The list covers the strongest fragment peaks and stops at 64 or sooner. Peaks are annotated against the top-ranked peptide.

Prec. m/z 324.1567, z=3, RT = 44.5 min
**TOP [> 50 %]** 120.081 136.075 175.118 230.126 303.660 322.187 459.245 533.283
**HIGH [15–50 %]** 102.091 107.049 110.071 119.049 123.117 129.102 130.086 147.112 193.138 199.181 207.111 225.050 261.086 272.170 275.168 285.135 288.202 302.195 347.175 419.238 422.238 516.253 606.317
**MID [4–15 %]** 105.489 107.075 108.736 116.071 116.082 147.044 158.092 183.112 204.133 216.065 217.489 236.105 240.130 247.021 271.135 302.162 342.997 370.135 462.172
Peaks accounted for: 175.118 (y1); 322.187 (y2); 459.245 (y3); 230.126 (y3^2); 606.317 (y4); 303.660 (y4^2); 347.175 (y5^2); 158.092 (y1-NH3); 261.086 (b2-NH3); 285.135 (internal FH); 110.071 (H immonium); 120.081 (F immonium); 136.075 (Y immonium)
Putative peptide: NYSFHFR
Est. probability: 99%
Mods: none
Theoretical neutral mass: 969.4457 Da
Error: +2.6 ppm
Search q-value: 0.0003
Source protein: choloylglycine hydrolase (GXM18_21960, A0ABX6JCV6)
Protein's organism: Blautia producta

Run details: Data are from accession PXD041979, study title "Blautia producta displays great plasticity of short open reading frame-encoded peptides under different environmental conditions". In terms of species, the sample is from Blautia producta ATCC 27340 = DSM 2950. These conditions combined YCFA or BHI medium, different pH values and supplements (yeast extract, short-chain fatty acids or LPS). Full proteomes and low-molecular-weight fractions (after acidic or basic depletion of large proteins) were analysed by bottom-up proteomics, and two conditions were also analysed by top-down proteomics. The sample: strain: DSM 2950; genome: CP039126; material: cells; time: exponential phase; medium: YCFA; extract: low-molecular-weight fraction, basic depletion (ACN/TEAB). Cleaved with trypsin. Fragmentation type: HCD.